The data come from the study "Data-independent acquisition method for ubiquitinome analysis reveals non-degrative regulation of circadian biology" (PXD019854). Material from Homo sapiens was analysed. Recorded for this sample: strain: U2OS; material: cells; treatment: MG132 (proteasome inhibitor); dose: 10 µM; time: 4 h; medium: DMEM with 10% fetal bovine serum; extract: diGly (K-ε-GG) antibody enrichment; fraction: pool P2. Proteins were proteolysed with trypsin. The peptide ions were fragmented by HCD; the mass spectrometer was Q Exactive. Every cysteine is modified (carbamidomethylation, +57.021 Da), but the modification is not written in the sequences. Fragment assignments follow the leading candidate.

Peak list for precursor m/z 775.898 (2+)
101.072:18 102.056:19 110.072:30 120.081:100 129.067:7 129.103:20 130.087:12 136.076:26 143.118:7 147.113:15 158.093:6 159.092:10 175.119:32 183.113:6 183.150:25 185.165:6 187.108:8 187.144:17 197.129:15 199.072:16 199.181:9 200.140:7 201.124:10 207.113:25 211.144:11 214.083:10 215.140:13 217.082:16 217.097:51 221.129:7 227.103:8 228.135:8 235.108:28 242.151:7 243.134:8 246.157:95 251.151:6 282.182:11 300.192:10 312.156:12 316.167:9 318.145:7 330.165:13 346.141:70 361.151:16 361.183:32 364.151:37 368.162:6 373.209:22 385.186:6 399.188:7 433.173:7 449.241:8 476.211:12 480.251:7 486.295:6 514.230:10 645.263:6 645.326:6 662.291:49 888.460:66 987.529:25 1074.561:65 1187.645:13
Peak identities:
E immonium	102.06
F immonium	120.08
y1-NH3	158.09
W immonium	159.09
y1	175.12
internal IS-H2O	183.11
internal SV	187.11
internal SE-H2O	199.07
internal IS	201.12
a2	207.11
internal EI-CO	215.14
internal SE	217.08
b2-H2O	217.10
b2	235.11
internal EI	243.13
y2	246.16
internal ISV-H2O	282.18
internal ISV	300.19
internal SEI-H2O	312.16
internal SEI	330.17
b3-H2O	346.14
y3	361.18
b3	364.15
y4	476.21
y5-NH3	645.26
b6-H2O	645.33
y5	662.29
y7	888.46
y8	987.53
y9	1074.56
y10	1187.65
Likeliest peptide: FSEISVLIWDDAR, 99%
Mods: none | Molecular formula: C71H107N17O22 | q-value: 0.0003 | Species: Homo sapiens | Order not fixed by the main ion series: F1-S2